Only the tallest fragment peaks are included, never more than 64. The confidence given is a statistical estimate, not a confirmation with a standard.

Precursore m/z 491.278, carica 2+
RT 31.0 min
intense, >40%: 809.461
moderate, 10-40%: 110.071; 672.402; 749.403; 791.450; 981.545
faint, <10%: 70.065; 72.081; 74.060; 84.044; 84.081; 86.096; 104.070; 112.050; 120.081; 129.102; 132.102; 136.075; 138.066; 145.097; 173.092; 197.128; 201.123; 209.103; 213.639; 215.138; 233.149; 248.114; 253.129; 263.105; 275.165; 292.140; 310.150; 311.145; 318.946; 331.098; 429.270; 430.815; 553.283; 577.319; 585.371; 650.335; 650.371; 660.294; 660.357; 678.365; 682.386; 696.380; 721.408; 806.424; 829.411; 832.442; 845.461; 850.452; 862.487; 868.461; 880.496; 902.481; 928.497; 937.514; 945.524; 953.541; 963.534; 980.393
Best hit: TAHSRPVTL
Probability correct: 99%
Runners-up: -
Formula: C42H72N14O13
Matched intensity: 77%
Cleavages seen: 8 of 8
Source protein: E3 ubiquitin-protein ligase MIB2 (MIB2, Q96AX9)
Protein's organism: Homo sapiens
Ions assigned: 809.461 is y7; 791.450 is y7-H2O; 672.402 is y6; 981.545 is p; 110.071 is immonium H; 749.403 is b7; 145.097 is a2; 850.452 is b8; 880.496 is y8; 86.096 is immonium L/I; 310.150 is b3; 233.149 is y2; 70.065 is immonium P; 173.092 is b2; 74.060 is a1; 721.408 is a7; 832.442 is b8-H2O; 585.371 is y5; 72.081 is immonium V; 132.102 is y1; 292.140 is b3-H2O; 862.487 is y8-H2O; 201.123 is int VT; 209.103 is int AH; 553.283 is b5; 429.270 is y4; 650.335 is b6; 197.128 is int PV; 215.138 is y2-H2O

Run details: Species listed for the study: Homo sapiens and Human immunodeficiency virus 1. Sample details: strain: CD4.221-C*12:02; material: B lymphoblastoid cells; treatment: HIV-1 NL4-3 infection; genotype: virus wild type; time: 3 days post infection; extract: HLA class I peptides (W6/32 immunoprecipitation); fraction: odd fraction pool. The peptides were not produced by a protease digestion step. Mass spectrometer used: Q Exactive HF.